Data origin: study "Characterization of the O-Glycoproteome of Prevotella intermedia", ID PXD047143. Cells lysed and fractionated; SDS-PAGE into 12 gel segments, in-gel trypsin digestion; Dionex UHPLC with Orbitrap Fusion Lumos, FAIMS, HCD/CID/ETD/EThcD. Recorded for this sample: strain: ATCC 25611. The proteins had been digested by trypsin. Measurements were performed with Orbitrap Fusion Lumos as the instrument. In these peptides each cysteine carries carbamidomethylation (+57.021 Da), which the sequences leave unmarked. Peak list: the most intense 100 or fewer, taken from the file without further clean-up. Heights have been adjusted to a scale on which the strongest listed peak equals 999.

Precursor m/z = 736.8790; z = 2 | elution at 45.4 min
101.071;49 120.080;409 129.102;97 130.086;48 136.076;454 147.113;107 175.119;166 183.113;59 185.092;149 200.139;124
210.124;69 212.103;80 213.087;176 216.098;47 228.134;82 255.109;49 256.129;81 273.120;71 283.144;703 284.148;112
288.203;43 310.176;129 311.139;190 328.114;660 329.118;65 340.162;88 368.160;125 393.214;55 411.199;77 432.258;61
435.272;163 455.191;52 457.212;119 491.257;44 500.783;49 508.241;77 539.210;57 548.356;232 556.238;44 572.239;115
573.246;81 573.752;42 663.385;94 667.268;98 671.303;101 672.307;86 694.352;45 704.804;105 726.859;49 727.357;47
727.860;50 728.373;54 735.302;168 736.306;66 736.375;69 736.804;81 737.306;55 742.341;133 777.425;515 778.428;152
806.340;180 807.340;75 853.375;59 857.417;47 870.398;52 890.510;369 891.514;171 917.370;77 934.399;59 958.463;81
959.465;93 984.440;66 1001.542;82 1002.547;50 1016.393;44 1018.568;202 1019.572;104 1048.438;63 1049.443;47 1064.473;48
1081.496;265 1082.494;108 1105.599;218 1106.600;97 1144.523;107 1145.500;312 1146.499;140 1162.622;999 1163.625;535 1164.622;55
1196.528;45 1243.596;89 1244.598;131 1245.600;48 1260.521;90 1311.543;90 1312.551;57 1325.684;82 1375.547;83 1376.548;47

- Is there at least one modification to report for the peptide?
  None.

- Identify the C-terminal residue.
  Arginine, written R.

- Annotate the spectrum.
  175.12 y1 +R, 288.20 y2 +I, 435.27 y3 +F, 548.36 y4 +I, 663.39 y5 +D, 777.43 y6 +N, 890.51 y7 +I, 1018.57 y8 +Q, 1105.60 y9 +S, 1162.62 y10 +G, 1325.68 y11 +Y, 311.14 b2 +FY, 368.16 b3 +G, 455.19 b4 +S, 1001.54 y8-NH3, 500.78 y8-H2O²⁺, 283.14 a2, 340.16 a3, 728.37 prec-NH3²⁺, 216.10 internal SQ, 255.11 internal GSQ-H2O, 273.12 internal GSQ, 101.07 Imm-Q, 120.08 Imm-F, 136.08 Imm-Y, 284.15 a2+i, 778.43 y6+i, 891.51 y7+i, 1002.55 y8-NH3+i, 1019.57 y8+i, 1106.60 y9+i, 1163.63 y10+i, 1164.62 y10+2i

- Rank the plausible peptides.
  FYGSQINDIFIR, 99%
Probable second peptide in the scan: QVVGETYFDLSGR, charge 2, m/z 735.87; its peaks: 228.13 b2, 432.26 y4, 694.35 y6, 857.42 y7, 958.46 y8, 1144.52 y10, 1243.60 y11